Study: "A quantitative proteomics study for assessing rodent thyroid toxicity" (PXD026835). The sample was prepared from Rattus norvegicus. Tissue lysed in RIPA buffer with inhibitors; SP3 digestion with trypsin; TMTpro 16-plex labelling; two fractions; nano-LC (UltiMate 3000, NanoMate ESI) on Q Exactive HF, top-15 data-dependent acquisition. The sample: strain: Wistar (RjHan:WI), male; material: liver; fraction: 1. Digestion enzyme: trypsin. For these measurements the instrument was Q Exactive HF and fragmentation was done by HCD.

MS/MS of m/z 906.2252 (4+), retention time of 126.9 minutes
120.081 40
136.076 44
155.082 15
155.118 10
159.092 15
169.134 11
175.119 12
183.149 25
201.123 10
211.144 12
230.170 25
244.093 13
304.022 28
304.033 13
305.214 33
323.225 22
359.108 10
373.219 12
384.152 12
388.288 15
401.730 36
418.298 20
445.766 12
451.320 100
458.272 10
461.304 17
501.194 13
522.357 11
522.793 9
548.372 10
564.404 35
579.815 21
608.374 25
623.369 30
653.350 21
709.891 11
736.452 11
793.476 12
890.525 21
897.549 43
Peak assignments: y(1) +K(tmtpro) at 451.320, y(3) +GD at 623.369, y(4) +L at 736.452, y(5) +G at 793.476, y(6) +P at 890.525, y(6)²⁺ at 445.766, b(2) +(tmtpro)-GV at 461.304, b(3) +F at 608.374, b(4)²⁺ +H at 373.219, b(5)²⁺ +G at 401.730, b(6)²⁺ +I at 458.272, b(7)²⁺ +E at 522.793, b(8)²⁺ +N at 579.815, b(9)²⁺ +F at 653.350, b(10)²⁺ +I at 709.891, internal-PG at 155.082, internal-SI at 201.123, internal-EN at 244.093, immonium F at 120.081, immonium Y at 136.076, cleaved tag at 305.214
Peptide call: (tmtpro)-GVFHGIENFINEASYMSILGM(ox)TPGLGDK(tmtpro) (low, 55%); or (tmtpro)-GVFHGIENFINEASYM(ox)SILGMTPGLGDK(tmtpro) (low, 45%)
Organism: Rattus norvegicus
Measured neutral mass: 3620.872 Da